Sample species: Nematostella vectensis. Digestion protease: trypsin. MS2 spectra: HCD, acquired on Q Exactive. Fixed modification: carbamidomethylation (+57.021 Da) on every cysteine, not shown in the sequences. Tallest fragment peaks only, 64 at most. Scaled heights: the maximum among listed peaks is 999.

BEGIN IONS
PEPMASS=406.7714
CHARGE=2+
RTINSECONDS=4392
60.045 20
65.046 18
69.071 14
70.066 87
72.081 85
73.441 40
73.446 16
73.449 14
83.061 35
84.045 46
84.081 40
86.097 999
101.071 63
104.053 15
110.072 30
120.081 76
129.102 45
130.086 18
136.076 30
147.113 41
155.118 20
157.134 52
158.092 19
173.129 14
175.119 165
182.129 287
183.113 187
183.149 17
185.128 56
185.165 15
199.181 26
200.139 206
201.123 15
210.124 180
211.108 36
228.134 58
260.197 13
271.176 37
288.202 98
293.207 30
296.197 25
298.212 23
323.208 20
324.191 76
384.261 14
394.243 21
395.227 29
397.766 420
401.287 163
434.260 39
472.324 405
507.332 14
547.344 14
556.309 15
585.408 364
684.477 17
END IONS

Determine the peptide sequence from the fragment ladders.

Precursor m/z = 406.7714, charge = 2+, neutral mass = 811.528 Da.

y-ion series, C-terminus onward, starting at 19.018 (water plus a proton):
y1 175.119: +156.101 = R
y2 288.202: +113.083 = L/I
y3 401.287: +113.085 = L/I
y4 472.324: +71.037 = A
y5 585.408: +113.084 = L/I
y6 684.477: +99.069 = V
Subtracting the last y ion from MH+: 128.06 = Q

Matched peptide: QVIALLR. Calculated mass: 811.528 Da. The ladders do not distinguish L from I.

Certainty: very strong
Fragment matches:
y1	175.119
y2	288.202
y3	401.287
y4	472.324
y5	585.408
y5^2+	293.207
y6	684.477
b2	228.134
y1-NH3	158.092
y2-NH3	271.176
y3-NH3	384.261
b2-H2O	210.124
b2-NH3	211.108
b3-H2O	323.208
b3-NH3	324.191
b4-H2O	394.243
b4-NH3	395.227
b5-H2O	507.332
a1	101.071
a2	200.139
prec-H2O^2+	397.766
internal-IA-CO	157.134
internal-IA	185.128
internal-IAL	298.212
imm(V)	72.081
imm(Q-NH3)	84.045
imm(L/I)	86.097